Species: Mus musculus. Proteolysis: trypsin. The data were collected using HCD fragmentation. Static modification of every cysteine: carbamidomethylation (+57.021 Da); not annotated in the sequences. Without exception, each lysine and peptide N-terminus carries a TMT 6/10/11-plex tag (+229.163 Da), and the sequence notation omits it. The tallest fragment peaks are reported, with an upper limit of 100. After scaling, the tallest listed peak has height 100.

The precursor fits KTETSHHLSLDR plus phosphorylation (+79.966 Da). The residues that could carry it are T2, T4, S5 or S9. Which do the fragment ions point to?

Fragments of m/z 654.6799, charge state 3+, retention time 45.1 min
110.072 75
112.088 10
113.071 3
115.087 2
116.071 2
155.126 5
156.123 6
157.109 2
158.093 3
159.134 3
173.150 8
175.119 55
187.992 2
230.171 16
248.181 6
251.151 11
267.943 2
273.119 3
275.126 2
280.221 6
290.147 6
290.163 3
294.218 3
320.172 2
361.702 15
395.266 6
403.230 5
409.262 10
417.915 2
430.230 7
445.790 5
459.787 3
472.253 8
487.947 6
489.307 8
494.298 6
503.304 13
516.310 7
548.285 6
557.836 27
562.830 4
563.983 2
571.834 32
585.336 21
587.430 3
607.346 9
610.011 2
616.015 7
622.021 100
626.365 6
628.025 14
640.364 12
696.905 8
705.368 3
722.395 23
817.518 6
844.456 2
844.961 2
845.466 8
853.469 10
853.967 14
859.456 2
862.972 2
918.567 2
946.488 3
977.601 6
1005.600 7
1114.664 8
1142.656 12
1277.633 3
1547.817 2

With the modification on S9 there is a fit to b5^2 at 503.304, b6^2 at 571.834 and b7^2 at 640.364; with it on S5 there is not. b5^2 at 503.304, b6^2 at 571.834 and b7^2 at 640.364 will fit S9 but will not fit T4. Ion evidence (b5^2 at 503.304, b6^2 at 571.834 and b7^2 at 640.364) fits S9, not T2. Modified at S9: KTETSHHLS(+79.97)LDR.

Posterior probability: 99%
Ions assigned:
* 110.07 = immonium H
* 112.09 = immonium R-NH3
* 157.11 = y1-H2O
* 158.09 = y1-NH3
* 175.12 = y1
* 230.17 = tag ion
* 251.15 = int(HL)
* 273.12 = y2-NH3
* 275.13 = int(HH)
* 290.15 = y2
* 294.22 = b1^2
* 361.70 = y6-H3PO4^2
* 403.23 = y3
* 409.26 = b3^2
* 430.23 = y7-H3PO4^2
* 459.79 = b4^2
* 472.25 = y4-H3PO4
* 494.30 = b5-H2O^2
* 503.30 = b5^2
* 562.83 = b6-H2O^2
* 571.83 = b6^2
* 585.34 = y5-H3PO4
* 587.43 = b1
* 622.02 = p-H3PO4^3
* 640.36 = b7^2
* 696.91 = b8^2
* 722.40 = y6-H3PO4
* 817.52 = b3
* 845.47 = b11-H3PO4^2
* 859.46 = y7-H3PO4
* 918.57 = b4
* 946.49 = y8-H3PO4
* 977.60 = a5
* 1005.60 = b5
* 1114.66 = a6
* 1142.66 = b6
* 1277.63 = y11-H3PO4